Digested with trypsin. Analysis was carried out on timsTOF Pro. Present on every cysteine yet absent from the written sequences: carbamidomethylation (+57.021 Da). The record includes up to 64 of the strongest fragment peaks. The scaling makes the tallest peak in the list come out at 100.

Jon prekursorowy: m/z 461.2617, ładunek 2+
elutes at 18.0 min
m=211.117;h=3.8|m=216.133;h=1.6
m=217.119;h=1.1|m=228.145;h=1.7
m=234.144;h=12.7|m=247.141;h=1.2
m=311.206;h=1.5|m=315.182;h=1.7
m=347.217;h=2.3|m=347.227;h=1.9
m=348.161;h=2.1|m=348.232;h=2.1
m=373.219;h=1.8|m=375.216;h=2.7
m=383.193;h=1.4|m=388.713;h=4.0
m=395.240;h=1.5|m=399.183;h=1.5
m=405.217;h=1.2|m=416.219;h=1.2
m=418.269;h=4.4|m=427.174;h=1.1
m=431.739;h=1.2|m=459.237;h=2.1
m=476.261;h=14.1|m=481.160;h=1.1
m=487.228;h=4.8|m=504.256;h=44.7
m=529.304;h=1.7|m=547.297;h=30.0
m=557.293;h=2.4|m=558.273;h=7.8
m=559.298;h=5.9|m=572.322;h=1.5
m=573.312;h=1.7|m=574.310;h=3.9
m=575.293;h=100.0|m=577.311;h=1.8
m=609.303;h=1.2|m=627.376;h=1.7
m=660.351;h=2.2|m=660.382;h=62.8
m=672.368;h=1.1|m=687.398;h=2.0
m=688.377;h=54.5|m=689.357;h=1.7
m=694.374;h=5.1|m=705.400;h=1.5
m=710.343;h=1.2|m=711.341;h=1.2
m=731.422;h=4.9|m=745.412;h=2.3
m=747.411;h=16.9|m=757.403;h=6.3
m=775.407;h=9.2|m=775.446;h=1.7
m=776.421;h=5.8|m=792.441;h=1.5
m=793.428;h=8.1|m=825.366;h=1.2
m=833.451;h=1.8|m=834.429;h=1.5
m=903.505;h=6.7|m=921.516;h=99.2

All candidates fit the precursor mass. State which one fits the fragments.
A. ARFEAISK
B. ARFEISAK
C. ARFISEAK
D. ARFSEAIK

A

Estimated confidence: firm, 99%
Peak labels: {"211.117": "b2-NH3", "216.133": "y2-H2O", "217.119": "y2-NH3", "228.145": "b2", "234.144": "y2", "347.217": "a3", "347.227": "y3", "375.216": "b3", "418.269": "y4", "476.261": "a4", "487.228": "b4-NH3", "504.256": "b4", "529.304": "y5-H2O", "547.297": "a5", "575.293": "b5", "660.382": "a6", "688.377": "b6", "694.374": "y6", "747.411": "a7", "757.403": "b7-H2O", "775.407": "b7", "833.451": "y7-NH3", "921.516": "precursor"}